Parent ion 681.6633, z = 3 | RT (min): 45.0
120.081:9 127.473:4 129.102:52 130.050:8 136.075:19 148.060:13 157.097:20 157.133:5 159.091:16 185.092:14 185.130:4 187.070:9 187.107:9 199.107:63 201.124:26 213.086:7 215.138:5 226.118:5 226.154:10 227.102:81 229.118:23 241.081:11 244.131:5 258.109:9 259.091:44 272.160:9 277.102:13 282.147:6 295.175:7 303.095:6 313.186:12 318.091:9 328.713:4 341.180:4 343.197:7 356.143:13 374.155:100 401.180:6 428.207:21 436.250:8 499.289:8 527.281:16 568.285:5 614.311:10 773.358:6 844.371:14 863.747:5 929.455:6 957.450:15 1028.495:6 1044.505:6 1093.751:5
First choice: SPKDVSDDIKAGEIDVPEE
Est. probability: 99%
Close rivals: -
Modified residues: none
Calculated mass: 2041.9692 Da
Source protein: 60S ribosomal protein L12 (Aud_010663, A0A8E0V3Z4)
Position in protein: 147-165
Precursor neutral mass: 2041.968 Da
Residues the ladder does not order: S1-P2, K10-V16
Peak labels: {"y3": 374.16, "PE internal": 227.10, "PE-28 internal": 199.11, "y2-18": 259.09, "DI-28 internal": 201.12, "DI internal": 229.12, "b4": 428.21, "b3(2+)": 157.10, "b5": 527.28, "b9": 957.45, "b2": 185.09, "b8": 844.37, "y1": 148.06, "y2": 277.10, "y3-18": 356.14, "b3": 313.19, "PK internal": 226.15, "b6": 614.31, "AGE internal": 258.11, "SDD internal": 318.09, "VS internal": 187.11, "GE internal": 187.07, "y1-18": 130.05, "a5": 499.29, "b3-18": 295.18, "KDV internal": 343.20, "a9": 929.46, "KD internal": 244.13, "PKD internal": 341.18}

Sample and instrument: Recorded for this sample: material: conidial surface peptides (trypsin shaving); medium: potato dextrose agar. Cleavage enzyme: trypsin. Data were collected on Q Exactive HF.